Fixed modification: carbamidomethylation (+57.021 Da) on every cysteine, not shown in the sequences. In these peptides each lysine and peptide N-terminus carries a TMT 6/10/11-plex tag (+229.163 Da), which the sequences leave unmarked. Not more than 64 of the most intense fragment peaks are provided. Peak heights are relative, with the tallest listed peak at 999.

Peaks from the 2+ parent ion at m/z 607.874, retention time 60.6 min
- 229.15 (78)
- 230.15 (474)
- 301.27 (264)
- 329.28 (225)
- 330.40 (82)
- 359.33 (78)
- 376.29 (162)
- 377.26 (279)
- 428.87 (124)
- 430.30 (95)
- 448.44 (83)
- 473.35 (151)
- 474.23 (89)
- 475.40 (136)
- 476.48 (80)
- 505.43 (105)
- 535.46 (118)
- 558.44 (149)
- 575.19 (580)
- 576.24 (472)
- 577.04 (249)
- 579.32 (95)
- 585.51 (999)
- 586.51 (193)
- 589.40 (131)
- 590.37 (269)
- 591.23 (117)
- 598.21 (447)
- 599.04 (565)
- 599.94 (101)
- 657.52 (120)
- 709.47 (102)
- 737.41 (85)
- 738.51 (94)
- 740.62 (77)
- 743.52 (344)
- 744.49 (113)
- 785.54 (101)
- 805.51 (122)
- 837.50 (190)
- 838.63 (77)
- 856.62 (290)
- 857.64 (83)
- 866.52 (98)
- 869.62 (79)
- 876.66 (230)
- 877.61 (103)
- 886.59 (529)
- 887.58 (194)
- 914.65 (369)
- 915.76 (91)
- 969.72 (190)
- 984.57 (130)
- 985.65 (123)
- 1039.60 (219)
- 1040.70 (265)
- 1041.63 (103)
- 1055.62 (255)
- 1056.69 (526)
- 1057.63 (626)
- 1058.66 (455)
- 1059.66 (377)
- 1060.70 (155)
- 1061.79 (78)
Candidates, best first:
* VTQGQILAR (99%)
PTMs: only the fixed ones
Formula: C50[13C]4H96N15[15N]O15
Calculated mass: 1213.7346 Da
Explained intensity: 28%
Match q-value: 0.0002
Source protein: Hemolysin secretion protein-like (Synpcc7942_1904, Q31LY5)
Organism: Synechococcus elongatus
Neutral mass: 1213.733 Da
Annotated peaks:
mz,ion
229.15,y2-NH3
301.27,a1
329.28,b1
359.33,y3
430.30,b2
558.44,b3
599.04,precursor-H2O^2
657.52,y6
743.52,b5
744.49,b5 isotope
785.54,y7
856.62,b6
857.64,b6 isotope
869.62,y8-NH3
886.59,y8
887.58,y8 isotope
969.72,b7
1040.70,b8
1041.63,b8 isotope

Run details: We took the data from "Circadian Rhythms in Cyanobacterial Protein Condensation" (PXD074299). Sample from Synechococcus elongatus PCC 7942 = FACHB-805. Sample details: strain: PCC 7942; time: dusk; extract: insoluble pellet fraction. Peptides were generated by digestion with trypsin. Fragmentation: CID; instrument: Orbitrap Fusion Lumos. Fragment tolerance: 0.5 m/z.